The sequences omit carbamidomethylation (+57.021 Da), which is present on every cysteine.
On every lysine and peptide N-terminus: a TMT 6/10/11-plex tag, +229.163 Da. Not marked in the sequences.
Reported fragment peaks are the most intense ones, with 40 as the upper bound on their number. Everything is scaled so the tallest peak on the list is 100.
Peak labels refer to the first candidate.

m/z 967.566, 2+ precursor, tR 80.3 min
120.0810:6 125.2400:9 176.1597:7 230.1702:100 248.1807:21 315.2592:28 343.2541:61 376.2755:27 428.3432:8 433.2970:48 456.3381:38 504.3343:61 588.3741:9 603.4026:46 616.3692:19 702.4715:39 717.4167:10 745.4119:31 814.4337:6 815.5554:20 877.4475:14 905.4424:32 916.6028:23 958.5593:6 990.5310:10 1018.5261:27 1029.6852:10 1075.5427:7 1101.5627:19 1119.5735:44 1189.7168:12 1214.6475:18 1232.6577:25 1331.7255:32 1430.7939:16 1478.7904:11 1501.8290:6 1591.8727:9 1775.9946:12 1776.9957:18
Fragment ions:
mz,ion
230.1702,tag ion
315.2592,a(1)
343.2541,b(1)
376.2755,y(1)
428.3432,a(2)
433.2970,y(2)
456.3381,b(2)
504.3343,y(3)
588.3741,a(3)
603.4026,y(4)
616.3692,b(3)
702.4715,y(5)
717.4167,a(4)
745.4119,b(4)
815.5554,y(6)
877.4475,a(5)
905.4424,b(5)
916.6028,y(7)
958.5593,precursor-H2O^2+
990.5310,a(6)
1018.5261,b(6)
1029.6852,y(8)
1101.5627,b(7)-H2O
1119.5735,b(7)
1189.7168,y(9)
1214.6475,b(8)-H2O
1232.6577,b(8)
1331.7255,b(9)
1430.7939,b(10)
1478.7904,y(11)
1501.8290,b(11)
1591.8727,y(12)
Candidates, best first:
#1 LLCECLTIVVAGK (prob. 99%)
Modifications: only the fixed ones
Chemical formula: C80[13C]8H154N18[15N]2O23S2
Theoretical neutral mass: 1933.1146 Da
Share of listed intensity explained: 91%
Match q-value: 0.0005
Precursor neutral mass: 1933.117 Da

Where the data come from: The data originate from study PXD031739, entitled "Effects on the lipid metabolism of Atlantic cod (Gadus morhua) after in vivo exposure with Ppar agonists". Biological source: Gadus morhua. Experimental condition: material: liver. The protease used was trypsin. The peptide ions were fragmented by HCD; the mass spectrometer was Q Exactive.